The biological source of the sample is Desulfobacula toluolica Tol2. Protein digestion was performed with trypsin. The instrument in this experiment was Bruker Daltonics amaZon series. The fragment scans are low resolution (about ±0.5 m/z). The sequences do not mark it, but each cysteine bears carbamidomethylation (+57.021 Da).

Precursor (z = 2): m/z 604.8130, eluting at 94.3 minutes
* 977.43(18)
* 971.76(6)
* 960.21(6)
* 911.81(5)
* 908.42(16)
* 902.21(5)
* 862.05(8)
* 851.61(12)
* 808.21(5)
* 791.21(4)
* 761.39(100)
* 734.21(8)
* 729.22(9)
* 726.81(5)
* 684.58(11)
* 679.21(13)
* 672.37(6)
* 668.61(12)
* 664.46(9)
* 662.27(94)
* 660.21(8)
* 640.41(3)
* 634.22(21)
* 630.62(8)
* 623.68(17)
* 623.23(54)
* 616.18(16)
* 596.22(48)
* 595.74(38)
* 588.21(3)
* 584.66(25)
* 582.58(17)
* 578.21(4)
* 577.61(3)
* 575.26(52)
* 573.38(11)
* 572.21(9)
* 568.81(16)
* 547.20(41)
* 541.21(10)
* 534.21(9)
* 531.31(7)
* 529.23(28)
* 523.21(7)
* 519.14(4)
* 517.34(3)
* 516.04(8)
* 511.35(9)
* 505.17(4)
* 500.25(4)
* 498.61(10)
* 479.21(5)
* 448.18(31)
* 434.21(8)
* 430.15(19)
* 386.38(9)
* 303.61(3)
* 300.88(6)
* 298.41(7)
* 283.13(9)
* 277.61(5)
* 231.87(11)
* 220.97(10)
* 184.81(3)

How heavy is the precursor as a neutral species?
1207.611 Da, the result of (m/z minus 1.00728) times 2.

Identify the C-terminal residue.
Arginine (R)

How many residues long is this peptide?
A total of 12 residues.

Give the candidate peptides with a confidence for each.
AGATFVSPFVGR
ID confidence: near certain, 99%

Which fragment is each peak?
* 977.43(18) b10
* 971.76(6) none
* 960.21(6) none
* 911.81(5) none
* 908.42(16) y8
* 902.21(5) none
* 862.05(8) none
* 851.61(12) none
* 808.21(5) none
* 791.21(4) none
* 761.39(100) y7
* 734.21(8) none
* 729.22(9) none
* 726.81(5) none
* 684.58(11) none
* 679.21(13) none
* 672.37(6) none
* 668.61(12) none
* 664.46(9) none
* 662.27(94) y6
* 660.21(8) none
* 640.41(3) none
* 634.22(21) b7
* 630.62(8) none
* 623.68(17) none
* 623.23(54) none
* 616.18(16) b7-H2O
* 596.22(48) precursor-H2O++
* 595.74(38) none
* 588.21(3) none
* 584.66(25) none
* 582.58(17) none
* 578.21(4) none
* 577.61(3) none
* 575.26(52) y5
* 573.38(11) none
* 572.21(9) none
* 568.81(16) none
* 547.20(41) b6
* 541.21(10) none
* 534.21(9) none
* 531.31(7) none
* 529.23(28) b6-H2O
* 523.21(7) none
* 519.14(4) none
* 517.34(3) none
* 516.04(8) none
* 511.35(9) none
* 505.17(4) y9++
* 500.25(4) none
* 498.61(10) none
* 479.21(5) none
* 448.18(31) b5
* 434.21(8) none
* 430.15(19) b5-H2O
* 386.38(9) none
* 303.61(3) none
* 300.88(6) none
* 298.41(7) none
* 283.13(9) b4-H2O
* 277.61(5) none
* 231.87(11) none
* 220.97(10) none
* 184.81(3) none

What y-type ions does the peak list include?
y5, y6, y7, y8 and y9.

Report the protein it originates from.
Probable transaldolase (talC, K0NL06), residues 121 to 132.